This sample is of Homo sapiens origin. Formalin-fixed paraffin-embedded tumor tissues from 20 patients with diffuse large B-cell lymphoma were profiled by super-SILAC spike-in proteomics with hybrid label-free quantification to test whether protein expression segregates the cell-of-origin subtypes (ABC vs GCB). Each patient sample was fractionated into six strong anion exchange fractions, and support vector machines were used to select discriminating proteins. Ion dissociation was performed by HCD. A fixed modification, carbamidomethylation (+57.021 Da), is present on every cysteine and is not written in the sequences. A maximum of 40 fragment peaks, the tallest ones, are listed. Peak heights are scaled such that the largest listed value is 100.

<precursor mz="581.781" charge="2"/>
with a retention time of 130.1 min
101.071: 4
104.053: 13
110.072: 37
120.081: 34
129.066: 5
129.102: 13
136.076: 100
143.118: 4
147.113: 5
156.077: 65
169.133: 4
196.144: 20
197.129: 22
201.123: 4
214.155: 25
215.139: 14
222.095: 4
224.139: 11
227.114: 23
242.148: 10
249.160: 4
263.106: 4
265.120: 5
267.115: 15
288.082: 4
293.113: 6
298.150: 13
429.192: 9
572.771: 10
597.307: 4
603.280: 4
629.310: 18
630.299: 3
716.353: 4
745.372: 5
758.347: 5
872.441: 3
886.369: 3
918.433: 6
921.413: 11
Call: QLYESLMAAH
Confidence: 0.99
Modifications: none | Matched intensity: 69% | Bond coverage: 7 of 9 | Taxon: Homo sapiens | Measured neutral mass: 1161.547 Da | Order not shown by the fragments: Q1-L2, S5-L6
Peaks accounted for:
101.071: 4 a1+
104.053: 13 Imm-M
110.072: 37 Imm-H
120.081: 34 unknown
129.066: 5 unknown
129.102: 13 unknown
136.076: 100 Imm-Y
143.118: 4 unknown
147.113: 5 unknown
156.077: 65 y1+
169.133: 4 unknown
196.144: 20 unknown
197.129: 22 unknown
201.123: 4 int. SL
214.155: 25 a2+
215.139: 14 unknown
222.095: 4 unknown
224.139: 11 b2-H2O+
227.114: 23 y2+
242.148: 10 b2+
249.160: 4 unknown
263.106: 4 unknown
265.120: 5 int. YE-CO
267.115: 15 unknown
288.082: 4 unknown
293.113: 6 int. YE
298.150: 13 y3+
429.192: 9 y4+
572.771: 10 prec-H2O++
597.307: 4 unknown
603.280: 4 b5-H2O+
629.310: 18 y6+
630.299: 3 unknown
716.353: 4 b6-H2O+
745.372: 5 unknown
758.347: 5 y7+
872.441: 3 unknown
886.369: 3 unknown
918.433: 6 b8-H2O+
921.413: 11 y8+